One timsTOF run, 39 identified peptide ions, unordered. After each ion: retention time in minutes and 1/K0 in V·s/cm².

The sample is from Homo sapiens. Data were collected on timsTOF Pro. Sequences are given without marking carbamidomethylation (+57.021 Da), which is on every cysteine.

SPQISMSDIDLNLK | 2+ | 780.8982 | 71.7 min | 1.048
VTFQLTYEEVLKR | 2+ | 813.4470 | 65.8 min | 1.113
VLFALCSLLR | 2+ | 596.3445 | 90.2 min | 0.920
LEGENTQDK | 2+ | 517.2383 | 3.1 min | 0.827
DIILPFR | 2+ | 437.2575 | 71.6 min | 0.776
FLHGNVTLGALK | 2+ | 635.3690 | 49.3 min | 0.949
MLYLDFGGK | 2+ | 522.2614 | 66.1 min | 0.880
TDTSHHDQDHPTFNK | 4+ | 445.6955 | 13.1 min | 0.776
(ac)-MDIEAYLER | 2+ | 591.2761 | 90.4 min | 0.930
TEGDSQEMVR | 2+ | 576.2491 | 19.6 min | 0.872
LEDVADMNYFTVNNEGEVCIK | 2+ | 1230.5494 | 80.0 min | 1.252
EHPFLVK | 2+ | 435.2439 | 26.5 min | 0.817
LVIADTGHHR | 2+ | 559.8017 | 16.8 min | 0.910
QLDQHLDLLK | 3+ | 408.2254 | 48.0 min | 0.775
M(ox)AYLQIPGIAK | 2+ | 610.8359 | 64.0 min | 0.922
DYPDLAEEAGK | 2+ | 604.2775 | 44.0 min | 0.907
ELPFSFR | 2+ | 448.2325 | 63.0 min | 0.800
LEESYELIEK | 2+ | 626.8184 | 47.9 min | 0.936
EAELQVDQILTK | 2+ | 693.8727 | 61.8 min | 0.985
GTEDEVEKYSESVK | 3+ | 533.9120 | 38.5 min | 0.780
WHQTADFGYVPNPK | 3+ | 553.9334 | 46.2 min | 0.862
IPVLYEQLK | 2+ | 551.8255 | 57.8 min | 0.901
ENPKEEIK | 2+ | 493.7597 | 6.5 min | 0.816
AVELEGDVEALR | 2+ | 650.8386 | 55.3 min | 0.945
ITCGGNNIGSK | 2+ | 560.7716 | 17.6 min | 0.870
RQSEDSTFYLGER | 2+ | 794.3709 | 36.7 min | 1.015
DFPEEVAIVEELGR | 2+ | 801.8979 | 91.6 min | 1.017
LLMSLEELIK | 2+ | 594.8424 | 87.5 min | 0.905
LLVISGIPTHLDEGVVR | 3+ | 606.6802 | 75.3 min | 0.853
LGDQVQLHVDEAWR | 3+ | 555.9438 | 55.9 min | 0.808
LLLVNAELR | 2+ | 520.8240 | 60.9 min | 0.910
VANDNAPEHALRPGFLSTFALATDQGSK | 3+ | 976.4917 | 70.5 min | 1.078
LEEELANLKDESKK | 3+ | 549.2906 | 33.5 min | 0.817
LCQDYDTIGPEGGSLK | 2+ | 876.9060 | 48.6 min | 1.083
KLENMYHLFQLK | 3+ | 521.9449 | 58.9 min | 0.838
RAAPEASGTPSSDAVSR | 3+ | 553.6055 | 21.7 min | 0.779
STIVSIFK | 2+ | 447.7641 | 56.9 min | 0.796
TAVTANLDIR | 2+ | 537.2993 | 43.9 min | 0.867
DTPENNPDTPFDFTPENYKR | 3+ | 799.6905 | 60.0 min | 0.885